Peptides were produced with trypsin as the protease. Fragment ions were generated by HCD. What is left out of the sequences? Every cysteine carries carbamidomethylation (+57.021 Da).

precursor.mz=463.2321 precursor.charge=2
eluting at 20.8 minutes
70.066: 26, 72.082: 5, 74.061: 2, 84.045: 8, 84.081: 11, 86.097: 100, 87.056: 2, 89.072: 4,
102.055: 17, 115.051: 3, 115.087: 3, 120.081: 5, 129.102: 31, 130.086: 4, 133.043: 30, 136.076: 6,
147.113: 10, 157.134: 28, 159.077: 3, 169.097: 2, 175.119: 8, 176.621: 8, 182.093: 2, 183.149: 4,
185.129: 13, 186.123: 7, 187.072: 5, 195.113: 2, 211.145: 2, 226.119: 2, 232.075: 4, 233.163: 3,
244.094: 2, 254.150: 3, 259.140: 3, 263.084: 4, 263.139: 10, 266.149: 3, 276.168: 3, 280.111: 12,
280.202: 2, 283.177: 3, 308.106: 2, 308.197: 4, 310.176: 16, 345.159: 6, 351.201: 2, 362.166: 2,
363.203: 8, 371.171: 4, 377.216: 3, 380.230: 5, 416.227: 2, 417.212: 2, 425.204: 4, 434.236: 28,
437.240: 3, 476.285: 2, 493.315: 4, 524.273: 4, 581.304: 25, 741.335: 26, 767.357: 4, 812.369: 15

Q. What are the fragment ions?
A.
175.119  y_1
276.168  y_2
377.216  y_3
434.236  y_4
581.304  y_5
741.335  y_6
371.171  y_6^2
812.369  y_7
185.129  b_2
345.159  b_3
259.140  y_2-NH3
416.227  y_4-H2O
417.212  y_4-NH3
362.166  y_6-H2O^2
157.134  a_2
159.077  internal GT
232.075  internal AC
280.111  internal CF-CO
308.106  internal CF
74.061  immonium T
86.097  immonium L/I
120.081  immonium F
133.043  immonium C(cam)

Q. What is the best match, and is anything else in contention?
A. LACFGTTR
Estimated confidence: 0.99
Other possibilities: none
Likely interfering peptide: GKPPIEGGEVDYK [z=3] - y_1 147.113, b_2 186.123, b_3 283.177, y_2 310.176, b_4 380.230, y_3 425.204, b_5 493.315, y_4 524.273, y_7 767.357